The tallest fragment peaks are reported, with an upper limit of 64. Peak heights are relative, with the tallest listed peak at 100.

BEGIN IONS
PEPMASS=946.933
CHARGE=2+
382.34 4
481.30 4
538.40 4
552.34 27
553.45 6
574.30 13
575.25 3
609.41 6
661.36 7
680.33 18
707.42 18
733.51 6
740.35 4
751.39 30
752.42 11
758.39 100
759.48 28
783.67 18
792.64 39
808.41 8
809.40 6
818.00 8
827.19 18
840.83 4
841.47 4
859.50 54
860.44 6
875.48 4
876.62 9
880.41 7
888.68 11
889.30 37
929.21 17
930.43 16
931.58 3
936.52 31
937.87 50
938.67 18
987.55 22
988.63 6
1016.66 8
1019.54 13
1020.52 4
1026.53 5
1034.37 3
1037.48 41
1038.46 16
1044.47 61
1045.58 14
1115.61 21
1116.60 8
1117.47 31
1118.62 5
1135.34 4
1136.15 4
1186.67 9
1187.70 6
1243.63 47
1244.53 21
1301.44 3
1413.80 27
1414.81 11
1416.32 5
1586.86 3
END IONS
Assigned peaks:
m/z 574.30: y8
m/z 661.36: y9
m/z 758.39: y10
m/z 859.50: y11
m/z 987.55: y13
m/z 1044.47: y14
m/z 1115.61: y15
m/z 1186.67: y16
m/z 1243.63: y17
m/z 1413.80: y19
m/z 792.64: y21^2
m/z 707.42: b8
m/z 740.35: y10-18
m/z 841.47: y11-18
m/z 1026.53: y14-18
m/z 783.67: y21-18^2
m/z 827.19: y22-98^2
m/z 382.34: b5-98
m/z 552.34: b7-98
m/z 609.41: b8-98
m/z 680.33: b9-98
m/z 751.39: b10-98
m/z 808.41: b11-98
m/z 936.52: b13-98
m/z 1016.66: b13-18
m/z 1037.48: b14-98
m/z 1586.86: b21-18
m/z 937.87: precursor-18^2
m/z 553.45: b7-98+i
m/z 575.25: y8+i
m/z 752.42: b10-98+i
m/z 759.48: y10+i
m/z 860.44: y11+i
m/z 988.63: y13+i
m/z 1038.46: b14-98+i
m/z 1045.58: y14+i
m/z 1116.60: y15+i
m/z 1187.70: y16+i
m/z 1244.53: y17+i
m/z 1414.81: y19+i
Candidate sequences:
- AAS[Phospho]GLGLGAAGGATPSGGGGGGGR (confident)
Modifications: phosphorylation on S3
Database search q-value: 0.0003
Neutral mass: 1891.851 Da
Order not fixed by the main ion series: A1-S3, G4-L5, G6-L7, G12-A13, G17-R24

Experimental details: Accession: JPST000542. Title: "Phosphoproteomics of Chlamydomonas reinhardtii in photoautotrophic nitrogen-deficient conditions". Recorded for this sample: organism: Chlamydomonas reinhardtii; material: cells; genotype: tar1-1 mutant; medium: photoautotrophic, nitrogen-deficient, air with 5% CO2. Proteolysis: trypsin. The instrument was LTQ Orbitrap. Fragment masses are of low resolution, good to about 0.5 m/z.